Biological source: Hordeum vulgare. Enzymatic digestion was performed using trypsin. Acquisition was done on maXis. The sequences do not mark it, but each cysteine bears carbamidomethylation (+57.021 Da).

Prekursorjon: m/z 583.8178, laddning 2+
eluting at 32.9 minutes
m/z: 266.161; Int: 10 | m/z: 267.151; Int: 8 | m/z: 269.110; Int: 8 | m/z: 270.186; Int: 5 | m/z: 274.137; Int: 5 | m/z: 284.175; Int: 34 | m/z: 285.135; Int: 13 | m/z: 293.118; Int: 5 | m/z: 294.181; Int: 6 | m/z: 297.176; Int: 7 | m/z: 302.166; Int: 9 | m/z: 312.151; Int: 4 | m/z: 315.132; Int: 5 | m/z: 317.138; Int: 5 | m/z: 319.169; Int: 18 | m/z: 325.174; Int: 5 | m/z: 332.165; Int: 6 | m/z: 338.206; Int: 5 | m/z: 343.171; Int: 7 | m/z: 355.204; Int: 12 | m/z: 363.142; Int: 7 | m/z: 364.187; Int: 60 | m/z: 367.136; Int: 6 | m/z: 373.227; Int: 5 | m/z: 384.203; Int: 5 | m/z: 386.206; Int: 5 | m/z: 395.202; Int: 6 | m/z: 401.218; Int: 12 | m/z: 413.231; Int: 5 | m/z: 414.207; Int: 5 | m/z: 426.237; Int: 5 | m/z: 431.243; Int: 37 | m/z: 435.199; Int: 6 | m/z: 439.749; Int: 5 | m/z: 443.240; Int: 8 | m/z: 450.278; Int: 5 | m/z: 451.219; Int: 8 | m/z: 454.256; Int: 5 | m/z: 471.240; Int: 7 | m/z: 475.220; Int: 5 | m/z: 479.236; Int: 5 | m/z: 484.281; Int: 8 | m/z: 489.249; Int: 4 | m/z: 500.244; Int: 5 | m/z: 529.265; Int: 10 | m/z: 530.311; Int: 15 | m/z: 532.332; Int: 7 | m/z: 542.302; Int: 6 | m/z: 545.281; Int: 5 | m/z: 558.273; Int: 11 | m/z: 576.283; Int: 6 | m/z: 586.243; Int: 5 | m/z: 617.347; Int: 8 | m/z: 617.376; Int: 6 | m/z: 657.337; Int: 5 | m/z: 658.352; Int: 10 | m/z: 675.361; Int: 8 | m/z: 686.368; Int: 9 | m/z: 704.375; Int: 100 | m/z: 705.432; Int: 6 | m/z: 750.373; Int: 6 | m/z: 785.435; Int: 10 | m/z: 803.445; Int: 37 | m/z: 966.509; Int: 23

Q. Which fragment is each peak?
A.
- y2, 284.175
- y3, 431.243
- y4, 530.311
- y5, 617.347
- y6, 704.375
- y7, 803.445
- y8, 966.509
- b3, 364.187
- y2-H2O, 266.161
- y3-H2O, 413.231
- y6-H2O, 686.368
- y7-H2O, 785.435
- internal FH, 285.135
- internal VFH, 384.203
- internal SVFH, 471.240

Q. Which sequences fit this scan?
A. SLYVSSVFHK
P(correct): 99%
Other possibilities: none